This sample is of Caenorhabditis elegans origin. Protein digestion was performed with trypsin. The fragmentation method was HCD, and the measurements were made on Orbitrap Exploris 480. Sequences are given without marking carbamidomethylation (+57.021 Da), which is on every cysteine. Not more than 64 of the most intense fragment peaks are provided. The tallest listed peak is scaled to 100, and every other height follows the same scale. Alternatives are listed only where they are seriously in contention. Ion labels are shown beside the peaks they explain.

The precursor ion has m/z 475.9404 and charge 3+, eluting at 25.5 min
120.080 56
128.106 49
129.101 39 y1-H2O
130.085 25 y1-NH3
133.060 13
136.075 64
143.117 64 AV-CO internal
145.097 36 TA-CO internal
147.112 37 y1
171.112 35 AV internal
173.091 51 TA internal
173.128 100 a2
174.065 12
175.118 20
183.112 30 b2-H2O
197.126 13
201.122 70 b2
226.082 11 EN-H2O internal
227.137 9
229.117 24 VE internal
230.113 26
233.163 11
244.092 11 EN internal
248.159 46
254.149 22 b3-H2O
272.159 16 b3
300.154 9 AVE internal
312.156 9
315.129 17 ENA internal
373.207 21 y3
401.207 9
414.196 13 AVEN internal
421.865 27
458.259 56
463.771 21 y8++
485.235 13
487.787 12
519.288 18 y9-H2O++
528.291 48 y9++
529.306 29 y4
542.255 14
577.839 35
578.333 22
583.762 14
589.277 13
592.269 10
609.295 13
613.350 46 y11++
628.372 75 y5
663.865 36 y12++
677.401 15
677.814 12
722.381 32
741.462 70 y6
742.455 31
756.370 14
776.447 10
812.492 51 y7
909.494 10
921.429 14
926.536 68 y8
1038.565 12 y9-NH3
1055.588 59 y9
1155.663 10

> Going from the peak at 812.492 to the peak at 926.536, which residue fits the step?
The observed gap, 114.044, agrees with the residue mass of asparagine (N), 114.043.

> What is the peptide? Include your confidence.
VTAVENAIVRPEK
Est. probability: 0.99

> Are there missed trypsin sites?
None.

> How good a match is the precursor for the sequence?
Theoretical m/z = 475.9402, thus error = +0.5 ppm.